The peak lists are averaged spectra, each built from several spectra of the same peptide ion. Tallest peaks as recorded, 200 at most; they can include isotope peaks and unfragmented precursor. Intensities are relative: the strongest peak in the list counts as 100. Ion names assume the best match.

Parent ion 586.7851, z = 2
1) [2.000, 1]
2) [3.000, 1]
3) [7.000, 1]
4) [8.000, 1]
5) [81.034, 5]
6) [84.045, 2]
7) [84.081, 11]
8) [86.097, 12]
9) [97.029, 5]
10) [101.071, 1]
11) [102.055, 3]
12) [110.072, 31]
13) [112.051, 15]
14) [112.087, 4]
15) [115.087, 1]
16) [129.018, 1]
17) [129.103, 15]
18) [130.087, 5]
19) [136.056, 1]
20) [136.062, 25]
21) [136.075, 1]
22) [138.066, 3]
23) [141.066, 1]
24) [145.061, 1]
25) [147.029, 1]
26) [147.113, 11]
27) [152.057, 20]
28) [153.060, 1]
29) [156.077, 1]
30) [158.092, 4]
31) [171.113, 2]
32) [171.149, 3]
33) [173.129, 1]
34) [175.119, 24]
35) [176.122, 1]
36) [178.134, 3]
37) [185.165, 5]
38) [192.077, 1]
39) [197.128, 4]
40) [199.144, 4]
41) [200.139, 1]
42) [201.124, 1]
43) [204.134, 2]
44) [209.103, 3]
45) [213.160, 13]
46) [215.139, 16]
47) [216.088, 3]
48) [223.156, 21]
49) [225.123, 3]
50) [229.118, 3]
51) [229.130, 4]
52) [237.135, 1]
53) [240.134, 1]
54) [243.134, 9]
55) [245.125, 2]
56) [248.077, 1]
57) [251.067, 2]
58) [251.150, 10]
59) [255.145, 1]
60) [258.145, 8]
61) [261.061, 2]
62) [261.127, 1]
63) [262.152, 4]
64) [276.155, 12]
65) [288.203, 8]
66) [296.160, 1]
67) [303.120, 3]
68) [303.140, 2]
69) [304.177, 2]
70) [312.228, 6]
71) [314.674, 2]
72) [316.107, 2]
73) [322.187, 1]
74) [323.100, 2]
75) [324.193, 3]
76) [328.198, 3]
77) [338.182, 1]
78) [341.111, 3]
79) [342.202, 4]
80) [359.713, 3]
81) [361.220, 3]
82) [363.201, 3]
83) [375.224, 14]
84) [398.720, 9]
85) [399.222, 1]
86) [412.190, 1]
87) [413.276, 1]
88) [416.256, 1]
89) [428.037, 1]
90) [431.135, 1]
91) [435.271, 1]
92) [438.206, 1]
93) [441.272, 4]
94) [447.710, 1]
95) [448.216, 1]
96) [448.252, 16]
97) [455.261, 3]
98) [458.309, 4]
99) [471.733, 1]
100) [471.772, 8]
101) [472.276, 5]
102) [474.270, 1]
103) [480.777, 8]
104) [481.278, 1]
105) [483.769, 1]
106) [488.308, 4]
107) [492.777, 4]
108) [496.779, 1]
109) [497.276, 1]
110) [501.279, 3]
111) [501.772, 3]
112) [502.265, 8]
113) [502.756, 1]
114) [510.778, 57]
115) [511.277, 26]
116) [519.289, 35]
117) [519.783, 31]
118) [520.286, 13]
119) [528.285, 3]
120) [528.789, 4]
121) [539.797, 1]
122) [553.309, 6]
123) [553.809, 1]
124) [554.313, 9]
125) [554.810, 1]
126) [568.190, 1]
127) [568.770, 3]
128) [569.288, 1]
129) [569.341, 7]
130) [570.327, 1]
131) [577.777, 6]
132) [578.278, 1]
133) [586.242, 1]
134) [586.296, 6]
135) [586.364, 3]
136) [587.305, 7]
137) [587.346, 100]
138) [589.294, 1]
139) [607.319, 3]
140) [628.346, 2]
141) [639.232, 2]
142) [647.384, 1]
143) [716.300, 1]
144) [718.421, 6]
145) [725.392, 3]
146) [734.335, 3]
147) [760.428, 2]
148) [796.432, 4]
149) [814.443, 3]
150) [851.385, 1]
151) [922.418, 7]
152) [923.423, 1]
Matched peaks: y2 (316.107) | y3 (431.135) | y4 (568.190) | y5 (639.232) | y7 (851.385) | y8 (922.418) | b2 (251.150) | b3 (322.187) | b4 (435.271) | b3-H2O (304.177) | a2 (223.156) | prec-H2O++ (577.777) | L/I immonium (86.097) | H immonium (110.072) | prec-H2O++ M+1 (578.278) | y8 M+1 (923.423)
Likeliest peptide: HIALVAHDHC(cam)
Posterior probability: 0.90
Alternative assignments: -
Mods: carbamidomethylation on C10
Elemental formula: C50H77N17O14S
Calculated mass: 1171.5557 Da
Bond coverage: 7 of 9
Species: Escherichia coli
Order taken from the database: H1-I2, H9-C10

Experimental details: Sample species: Escherichia coli. Frag. method: HCD.